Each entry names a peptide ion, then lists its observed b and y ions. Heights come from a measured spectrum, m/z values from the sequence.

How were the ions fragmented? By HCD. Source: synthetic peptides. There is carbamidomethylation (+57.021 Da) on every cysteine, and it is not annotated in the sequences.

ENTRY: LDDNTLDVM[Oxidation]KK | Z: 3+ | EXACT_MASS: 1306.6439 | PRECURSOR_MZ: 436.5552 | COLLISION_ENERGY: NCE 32
               M/Z  RelativeIntensity         assignment
--------------------------------------------------------
           147.113                 24                y_1
           229.118                 23                b_2
           261.159                  6              y_4²⁺
           275.208                 23                y_2
           318.673                  5              y_5²⁺
           344.145                  5                b_3
           422.243                 28                y_3
           425.739                 12              y_7²⁺
           458.188                  5                b_4
           482.760                 17              y_8²⁺
           521.312                 37                y_4
           559.236                 16                b_5
           597.787                 31             y_10²⁺
           636.339                100                y_5
           749.423                 52                y_6
           850.470                 24                y_7
           964.513                  6                y_8

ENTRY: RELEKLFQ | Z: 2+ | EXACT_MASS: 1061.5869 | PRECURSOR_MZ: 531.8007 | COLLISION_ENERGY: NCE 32
               M/Z  RelativeIntensity         assignment
--------------------------------------------------------
           147.076                100                y_1
           286.151                  6                b_2
           294.145                 82                y_2
           385.232                 32              b_6²⁺
           399.235                  8                b_3
           458.766                 32              b_7²⁺
           528.278                 45                b_4
           656.373                 82                b_5
           769.457                 85                b_6
           916.525                 53                b_7

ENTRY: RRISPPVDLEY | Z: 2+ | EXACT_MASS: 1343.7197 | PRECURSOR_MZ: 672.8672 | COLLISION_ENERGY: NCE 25
               M/Z  RelativeIntensity         assignment
--------------------------------------------------------
           461.267                100              b_8²⁺
           517.809                  4              b_9²⁺
           582.330                 24             b_10²⁺
           832.409                  4                y_7

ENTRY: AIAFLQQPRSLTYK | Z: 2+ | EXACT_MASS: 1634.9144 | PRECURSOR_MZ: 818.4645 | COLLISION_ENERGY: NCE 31
               M/Z  RelativeIntensity         assignment
--------------------------------------------------------
           147.113                 29                y_1
           185.128                 55                b_2
           256.166                 83                b_3
           310.176                 30                y_2
           403.234                 59                b_4
           411.224                 16                y_3
           516.318                 17                b_5
           524.308                  2                y_4
           560.809                 14              y_9²⁺
           611.340                  5                y_5
           617.351                 20             y_10²⁺
           644.377                  9                b_6
           690.885                 38             y_11²⁺
           726.404                 71             y_12²⁺
           767.441                  5                y_6
           772.435                  8                b_7
           782.946                  8             y_13²⁺
           864.494                100                y_7
           992.552                 52                y_8
          1025.589                  2                b_9
          1120.611                 83                y_9
          1225.705                 10               b_11
          1233.695                 51               y_10
          1326.753                 22               b_12
          1380.763                 22               y_11
          1451.801                 25               y_12
          1489.816                  9               b_13

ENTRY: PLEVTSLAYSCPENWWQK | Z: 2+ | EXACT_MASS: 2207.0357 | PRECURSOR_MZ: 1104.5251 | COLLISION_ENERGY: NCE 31
               M/Z  RelativeIntensity         assignment
--------------------------------------------------------
           147.113                  6                y_1
           211.144                 36                b_2
           275.171                 11                y_2
           340.187                100                b_3
           439.255                 39                b_4
           461.251                 24                y_3
           540.303                 18                b_5
           627.335                  7                b_6
           647.330                 20                y_4
           740.419                  5                b_7
           761.373                 13                y_5
           811.456                  7                b_8
           974.519                  5                b_9
           987.468                 48                y_7
          1147.499                 28                y_8
          1221.582                  5               b_11
          1234.531                 47                y_9
          1397.594                 50               y_10
          1468.631                 50               y_11
          1581.715                 19               y_12
          1668.748                 26               y_13
          1769.795                 27               y_14
          1868.864                  8               y_15

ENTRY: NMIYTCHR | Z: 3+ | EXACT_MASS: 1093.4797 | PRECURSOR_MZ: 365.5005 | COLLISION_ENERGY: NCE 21
               M/Z  RelativeIntensity         assignment
--------------------------------------------------------
           175.119                  6                y_1
           236.608                  3              y_3²⁺
           246.091                  6                b_2
           287.132                 15              y_4²⁺
           312.178                 10                y_2
           368.663                100              y_5²⁺
           425.205                 56              y_6²⁺
           472.209                 15                y_3
           490.726                  9              y_7²⁺
           573.256                 39                y_4
           736.320                 26                y_5
           849.404                  2                y_6

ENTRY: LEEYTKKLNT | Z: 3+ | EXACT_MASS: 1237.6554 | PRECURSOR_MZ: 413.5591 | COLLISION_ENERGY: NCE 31
               M/Z  RelativeIntensity         assignment
--------------------------------------------------------
           120.066                100                y_1
           234.108                 35                y_2
           243.134                 57                b_2
           352.719                 17              y_6²⁺
           372.177                 11                b_3
           434.250                 70              y_7²⁺
           475.287                 59                y_4
           498.772                 24              y_8²⁺
           563.293                 65              y_9²⁺
           603.382                 82                y_5
           704.430                 85                y_6
           867.493                 49                y_7
           892.477                 13                b_7

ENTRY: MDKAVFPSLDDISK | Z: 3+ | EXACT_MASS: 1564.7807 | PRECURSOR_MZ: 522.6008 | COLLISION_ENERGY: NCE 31
               M/Z  RelativeIntensity         assignment
--------------------------------------------------------
           147.113                  9                y_1
           234.145                 21                y_2
           247.075                  6                b_2
           345.687                  2              y_6²⁺
           346.675                  3              b_6²⁺
           347.229                 14                y_3
           375.170                  8                b_3
           395.202                  4              b_7²⁺
           437.729                100              y_8²⁺
           446.207                 14                b_4
           462.256                 17                y_4
           511.264                  8              y_9²⁺
           545.275                 41                b_5
           577.283                 38                y_5
           660.364                  4             y_12²⁺
           690.367                 42                y_6
           692.344                 53                b_6
           710.345                  3             b_13²⁺
           717.877                  4             y_13²⁺
           777.399                 82                y_7
           789.396                  1                b_7
           874.452                 82                y_8
           876.428                 10                b_8
          1021.520                  6                y_9
          1120.589                  2               y_10
          1191.626                  2               y_11

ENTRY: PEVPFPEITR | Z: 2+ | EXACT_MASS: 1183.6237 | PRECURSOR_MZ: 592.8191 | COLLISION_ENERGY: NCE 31
               M/Z  RelativeIntensity         assignment
--------------------------------------------------------
           175.119                  2                y_1
           227.103                 70                b_2
           308.177                  1              y_5²⁺
           326.171                 23                b_3
           381.711                  1              y_6²⁺
           389.251                  2                y_3
           430.237                  5              y_7²⁺
           479.771                  5              y_8²⁺
           615.346                 15                y_5
           762.414                  6                y_6
           859.467                100                y_7
           958.536                 12                y_8
          1087.578                  4                y_9

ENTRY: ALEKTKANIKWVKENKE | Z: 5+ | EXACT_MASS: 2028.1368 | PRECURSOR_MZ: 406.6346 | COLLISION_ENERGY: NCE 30
               M/Z  RelativeIntensity         assignment
--------------------------------------------------------
           148.060                 99                y_1
           185.128                 48                b_2
           276.155                 44                y_2
           324.172                 17              y_5²⁺
           373.706                 10              y_6²⁺
           390.198                 46                y_3
           391.892                  6              y_9³⁺
           428.748                  7              b_8²⁺
           429.907                  7             y_10³⁺
           453.586                 20             y_11³⁺
           466.745                 52              y_7²⁺
           496.284                 21             y_12³⁺
           519.241                 52                y_4
           529.967                 66             y_13³⁺
           530.793                 48              y_8²⁺
           549.338                  7             b_10²⁺
           572.665                100             y_14³⁺
           587.335                 20              y_9²⁺
           615.679                 61             y_15³⁺
           644.356                 24             y_10²⁺
           647.336                 97                y_5
           653.374                  7             y_16³⁺
           679.875                 51             y_11²⁺
           743.922                 15             y_12²⁺
           746.404                 39                y_6
           794.446                 37             y_13²⁺
           932.484                 38                y_7
          1060.579                 11                y_8

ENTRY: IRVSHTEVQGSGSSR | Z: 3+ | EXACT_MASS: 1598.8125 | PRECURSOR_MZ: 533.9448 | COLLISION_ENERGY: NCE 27
               M/Z  RelativeIntensity         assignment
--------------------------------------------------------
           297.180                 12              b_5²⁺
           339.662                  6              y_7²⁺
           347.703                 21              b_6²⁺
           389.196                  3              y_8²⁺
           406.204                  9                y_4
           412.225                100              b_7²⁺
           461.759                 59              b_8²⁺
           493.237                 15                y_5
           504.241                  3             y_10²⁺
           525.788                 50              b_9²⁺
           550.258                 97                y_6
           554.299                 12             b_10²⁺
           593.352                 24                b_5
           665.821                  3             y_13²⁺
           678.317                 68                y_7
           694.399                  3                b_6
           777.385                 38                y_8
           823.442                 15                b_7
           906.428                 15                y_9
           922.510                 15                b_8
          1007.475                  3               y_10

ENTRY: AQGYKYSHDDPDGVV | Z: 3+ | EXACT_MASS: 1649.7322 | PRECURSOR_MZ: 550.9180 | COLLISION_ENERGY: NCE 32
               M/Z  RelativeIntensity         assignment
--------------------------------------------------------
           118.086                100                y_1
           200.103                 42                b_2
           217.155                  4                y_2
           257.124                 16                b_3
           420.188                  5                b_4
           468.222                  3              b_8²⁺
           525.736                  5              b_9²⁺
           548.283                  1                b_5
           583.249                 74             b_10²⁺
           631.775                  5             b_11²⁺
           689.289                 30             b_12²⁺
           711.346                  4                b_6
           716.310                  2                y_7
           717.800                 92             b_13²⁺
           767.334                  9             b_14²⁺
           798.378                  4                b_7
           935.437                  5                b_8
          1050.464                  5                b_9
          1165.491                 22               b_10
          1434.592                  3               b_13